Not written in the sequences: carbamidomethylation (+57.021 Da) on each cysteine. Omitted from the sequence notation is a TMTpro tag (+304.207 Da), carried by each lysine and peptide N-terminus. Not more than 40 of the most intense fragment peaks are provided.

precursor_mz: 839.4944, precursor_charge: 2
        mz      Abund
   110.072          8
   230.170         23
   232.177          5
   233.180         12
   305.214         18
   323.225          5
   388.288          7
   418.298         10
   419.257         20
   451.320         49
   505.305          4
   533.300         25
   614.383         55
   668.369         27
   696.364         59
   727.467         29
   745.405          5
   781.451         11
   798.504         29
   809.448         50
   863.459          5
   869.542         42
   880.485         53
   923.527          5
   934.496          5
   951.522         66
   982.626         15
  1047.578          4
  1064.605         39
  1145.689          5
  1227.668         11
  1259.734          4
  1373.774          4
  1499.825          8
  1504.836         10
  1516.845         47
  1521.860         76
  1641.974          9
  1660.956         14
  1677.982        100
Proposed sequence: NNYIAAIYK
Probability: 0.50
Close rivals: NNYLAALYK - 0.50
I/L variants: identical fragment masses.
Measured neutral mass: 1676.974 Da
Ions assigned, taking the likeliest candidate:
305.214  tag ion
419.257  b(1)
451.320  y(1)
505.305  a(2)
533.300  b(2)
614.383  y(2)
668.369  a(3)
696.364  b(3)
727.467  y(3)
781.451  a(4)
798.504  y(4)
809.448  b(4)
863.459  b(5)-NH3
869.542  y(5)
880.485  b(5)
923.527  a(6)
934.496  b(6)-NH3
951.522  b(6)
982.626  y(6)
1047.578  b(7)-NH3
1064.605  b(7)
1145.689  y(7)
1227.668  b(8)
1259.734  y(8)
1677.982  prec

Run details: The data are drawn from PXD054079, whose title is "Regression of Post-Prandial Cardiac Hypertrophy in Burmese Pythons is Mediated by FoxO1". The biological material was derived from Python bivittatus. The study asks how post-prandial cardiac hypertrophy in Burmese pythons regresses during fasting after a meal. Python ventricular tissue from several feeding timepoints (2 pythons per timepoint, 2 preparations per ventricle) was profiled by TMT-based proteomics alongside transcriptomics, and FoxO1 function was tested in cultured cardiomyocytes treated with post-fed python plasma. Recorded for this sample: material: heart ventricle tissue; mixed: pooled feeding timepoints (TMT multiplex). Proteins were cut into peptides with trypsin. The mass spectrometer was Q Exactive HF-X. Multiply charged fragments may be listed at their singly charged m/z, since the data were charge-deconvoluted.